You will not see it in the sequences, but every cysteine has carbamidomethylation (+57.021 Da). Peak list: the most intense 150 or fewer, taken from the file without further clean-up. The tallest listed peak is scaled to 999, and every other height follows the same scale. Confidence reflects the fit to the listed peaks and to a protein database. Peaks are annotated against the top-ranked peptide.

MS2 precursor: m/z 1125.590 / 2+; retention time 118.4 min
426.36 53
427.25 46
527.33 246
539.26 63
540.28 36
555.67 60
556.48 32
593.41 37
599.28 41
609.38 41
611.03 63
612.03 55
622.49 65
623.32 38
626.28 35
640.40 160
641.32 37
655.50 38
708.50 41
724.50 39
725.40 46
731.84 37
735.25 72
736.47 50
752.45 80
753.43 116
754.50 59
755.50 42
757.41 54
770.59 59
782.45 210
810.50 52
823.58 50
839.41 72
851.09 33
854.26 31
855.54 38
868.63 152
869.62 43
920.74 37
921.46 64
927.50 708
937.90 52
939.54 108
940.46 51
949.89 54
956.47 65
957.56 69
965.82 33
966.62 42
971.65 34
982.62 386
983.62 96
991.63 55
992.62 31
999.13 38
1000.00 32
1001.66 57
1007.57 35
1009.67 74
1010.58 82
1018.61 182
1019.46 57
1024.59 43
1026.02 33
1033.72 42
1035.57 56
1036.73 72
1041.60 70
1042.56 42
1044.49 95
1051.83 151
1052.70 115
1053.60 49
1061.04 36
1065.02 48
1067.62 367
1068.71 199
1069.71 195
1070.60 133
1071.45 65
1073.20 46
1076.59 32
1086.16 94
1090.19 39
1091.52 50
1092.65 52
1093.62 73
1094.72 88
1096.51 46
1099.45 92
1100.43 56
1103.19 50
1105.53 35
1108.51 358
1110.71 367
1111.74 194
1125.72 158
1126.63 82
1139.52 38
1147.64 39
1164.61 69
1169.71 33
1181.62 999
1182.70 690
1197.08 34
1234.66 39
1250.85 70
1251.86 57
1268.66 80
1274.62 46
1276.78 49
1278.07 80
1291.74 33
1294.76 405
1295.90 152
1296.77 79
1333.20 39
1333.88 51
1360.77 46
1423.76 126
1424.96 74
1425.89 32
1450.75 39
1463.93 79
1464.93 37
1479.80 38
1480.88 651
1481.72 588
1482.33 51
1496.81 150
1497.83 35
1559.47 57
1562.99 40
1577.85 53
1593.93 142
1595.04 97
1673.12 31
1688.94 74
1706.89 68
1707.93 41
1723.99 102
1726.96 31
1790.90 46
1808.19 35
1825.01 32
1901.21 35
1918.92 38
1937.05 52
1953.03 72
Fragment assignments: 426.36: y3, 527.33: y4, 539.26: b5-NH3, 622.49: y5-H2O, 640.40: y5 or b6-NH3, 752.45: b7-H2O, 753.43: b7-NH3, 770.59: b7, 810.50: b8-NH3, 868.63: y7, 869.62: y7 iso1, 939.54: b9-NH3, 940.46: b9-NH3 iso1, 956.47: b9, 982.62: y8, 983.62: y8 iso1, 1018.61: y18++, 1092.65: y9-H2O, 1093.62: y9-NH3, 1110.71: y9, 1111.74: y9 iso1, 1181.62: y10, 1182.70: y10 iso1, 1268.66: b12, 1276.78: y11-H2O, 1294.76: y11, 1295.90: y11 iso1, 1423.76: y12, 1424.96: y12 iso1, 1479.80: b14-NH3, 1480.88: y13, 1481.72: y13 iso1, 1496.81: b14, 1497.83: b14 iso1, 1593.93: y14, 1595.04: y14 iso1, 1706.89: b16-NH3, 1707.93: b16-NH3 iso1, 1723.99: b16, 1825.01: b17, 1953.03: b18
What it could be:
- VDLNNTIGEIAQNNNLTQLR[Label:13C(6)15N(4)]	99%
Modifications: a heavy SILAC label on R20; Formula: C87[13C]6H158N26[15N]4O34; Bonds covered: 13 of 19; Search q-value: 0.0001; From protein: 2,3-bisphosphoglycerate-independent phosphoglycerate mutase (gpmI, P64269); Position in protein: 305-324; Observed mass: 2249.165 Da; Stretches of unproven order: V1-D2, L3-T6, N15-L16, L19-R20

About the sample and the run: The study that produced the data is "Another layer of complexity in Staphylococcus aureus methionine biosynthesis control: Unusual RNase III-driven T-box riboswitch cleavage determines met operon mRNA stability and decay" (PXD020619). Source species: Staphylococcus aureus subsp. aureus str. Newman. Peptides were generated by digestion with trypsin. Ions fragmented via CID. Fragment masses are of low resolution, good to about 0.5 m/z.